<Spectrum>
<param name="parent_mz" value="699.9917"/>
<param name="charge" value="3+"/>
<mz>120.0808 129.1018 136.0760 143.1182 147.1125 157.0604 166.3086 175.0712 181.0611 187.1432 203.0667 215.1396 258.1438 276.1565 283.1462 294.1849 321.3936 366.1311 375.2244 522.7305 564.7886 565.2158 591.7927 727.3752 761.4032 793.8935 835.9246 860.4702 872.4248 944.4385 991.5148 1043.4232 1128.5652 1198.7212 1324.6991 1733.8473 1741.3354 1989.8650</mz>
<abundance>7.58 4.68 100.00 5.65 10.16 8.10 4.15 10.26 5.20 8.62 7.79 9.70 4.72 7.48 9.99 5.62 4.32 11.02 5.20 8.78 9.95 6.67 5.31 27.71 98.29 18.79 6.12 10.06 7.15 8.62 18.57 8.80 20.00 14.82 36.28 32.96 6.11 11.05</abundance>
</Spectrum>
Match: SDYFNM(ox)PVHMVPTSTVEK (almost certain)
Cleavages seen: 10 of 17; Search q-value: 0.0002; Order taken from the database: S1-D2, F4-M6, P7-V8, P12-T15
Fragment matches:
120.0808 → imm. F
129.1018 → y1-H2O
136.0760 → imm. Y
147.1125 → y1
175.0712 → a2
203.0667 → b2
258.1438 → y2-H2O
276.1565 → y2
366.1311 → b3
375.2244 → y3
564.7886 → y10^2
727.3752 → y13-H2O^2
761.4032 → y7
860.4702 → y8
991.5148 → y9
1128.5652 → y10
1324.6991 → y12

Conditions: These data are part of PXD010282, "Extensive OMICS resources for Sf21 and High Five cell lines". Organisms in this study: Spodoptera frugiperda and Trichoplusia ni. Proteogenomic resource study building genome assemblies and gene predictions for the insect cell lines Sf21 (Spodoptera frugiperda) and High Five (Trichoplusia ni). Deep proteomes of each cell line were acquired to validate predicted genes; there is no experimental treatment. Digest: trypsin. Fragment m/z values are singly charged equivalents where a charge could be assigned, and as recorded otherwise.